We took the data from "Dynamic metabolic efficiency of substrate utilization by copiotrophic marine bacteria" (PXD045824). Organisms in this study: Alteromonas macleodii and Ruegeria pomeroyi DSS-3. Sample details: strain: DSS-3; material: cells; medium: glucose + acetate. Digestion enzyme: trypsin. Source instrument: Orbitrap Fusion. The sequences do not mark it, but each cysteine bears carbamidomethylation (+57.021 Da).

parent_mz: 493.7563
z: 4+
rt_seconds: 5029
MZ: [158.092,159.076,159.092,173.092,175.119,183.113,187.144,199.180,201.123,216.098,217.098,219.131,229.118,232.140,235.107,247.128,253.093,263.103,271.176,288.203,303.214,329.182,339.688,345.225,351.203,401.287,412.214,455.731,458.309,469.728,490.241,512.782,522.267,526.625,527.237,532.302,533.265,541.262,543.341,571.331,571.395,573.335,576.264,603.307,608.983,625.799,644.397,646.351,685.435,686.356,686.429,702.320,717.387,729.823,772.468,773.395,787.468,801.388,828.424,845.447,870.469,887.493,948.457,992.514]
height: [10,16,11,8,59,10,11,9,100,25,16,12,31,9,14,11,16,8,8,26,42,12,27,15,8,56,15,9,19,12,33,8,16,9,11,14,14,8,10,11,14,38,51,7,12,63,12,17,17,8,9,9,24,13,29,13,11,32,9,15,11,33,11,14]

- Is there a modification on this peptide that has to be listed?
  No, nothing to report.

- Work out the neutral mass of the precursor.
  Computed: 1970.996 Da. Method: (m/z − 1.00728) × 4.

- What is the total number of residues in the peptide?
  The peptide has 17 residues.

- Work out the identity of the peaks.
  * 175.119 = y(1)+ +R
* 288.203 = y(2)+ +I
* 401.287 = y(3)+ +L
* 571.395 = y(5)+ +GL
* 685.435 = y(6)+ +N
* 772.468 = y(7)+ +S
* 887.493 = y(8)+ +D
* 512.782 = y(9)++ +H
* 532.302 = y(14)+++
* 608.983 = y(16)+++ +DD
* 263.103 = b(2)+ +FD
* 948.457 = b(8)+
* 729.823 = b(13)++
* 158.092 = y(1)-NH3+
* 271.176 = y(2)-NH3+
* 870.469 = y(8)-NH3+
* 235.107 = a(2)+

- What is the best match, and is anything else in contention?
  FDDFRPAVHDSNGLLIR
ID confidence: 99%
Another precursor seems to contribute: EATLDILGR (2+), giving y(2)+ 232.140, y(3)+ 345.225, y(4)+ 458.309, y(5)+ 573.335, y(7)+ 787.468